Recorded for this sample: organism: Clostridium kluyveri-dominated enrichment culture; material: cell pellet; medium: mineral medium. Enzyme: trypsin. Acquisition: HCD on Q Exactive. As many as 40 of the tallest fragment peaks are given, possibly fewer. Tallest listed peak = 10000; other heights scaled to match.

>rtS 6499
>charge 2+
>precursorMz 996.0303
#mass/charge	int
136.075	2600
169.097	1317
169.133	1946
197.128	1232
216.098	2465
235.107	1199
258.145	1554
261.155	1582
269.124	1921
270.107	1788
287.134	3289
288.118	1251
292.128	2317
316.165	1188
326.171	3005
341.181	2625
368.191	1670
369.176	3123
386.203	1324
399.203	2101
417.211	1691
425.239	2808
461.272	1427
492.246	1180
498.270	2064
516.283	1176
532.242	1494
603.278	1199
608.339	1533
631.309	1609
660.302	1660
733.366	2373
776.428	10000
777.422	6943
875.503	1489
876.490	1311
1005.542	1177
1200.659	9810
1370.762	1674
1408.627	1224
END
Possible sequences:
#1 QSAVYAGLPVEVPAFTVNK picked at isotope +1 (90%)
Molecular formula: C92H144N22O27 | Calculated monoisotopic mass: 1989.0571 Da | Explained intensity: 74% | Cleavages seen: 10 of 18 | Observed mass: 1990.046 Da (M+1 peak)
Peak assignments:
776.428  y7
1200.659  y11
287.134  b3
369.176  b4-NH3
326.171  int PVE
425.239  int PVEV
136.075  Y immonium
216.098  b2
292.128  int YAG
169.133  int PV-CO
269.124  b3-H2O
270.107  b3-NH3
417.211  int PAFT
1370.762  y13
368.191  b4-H2O
660.302  b7-NH3
261.155  y2
258.145  int SAV
608.339  y5
532.242  b5-NH3
875.503  y8
461.272  y4
386.203  b4
169.097  int PA
197.128  int PV
235.107  int YA
603.278  b6-NH3
316.165  int PAF
516.283  int PAFTV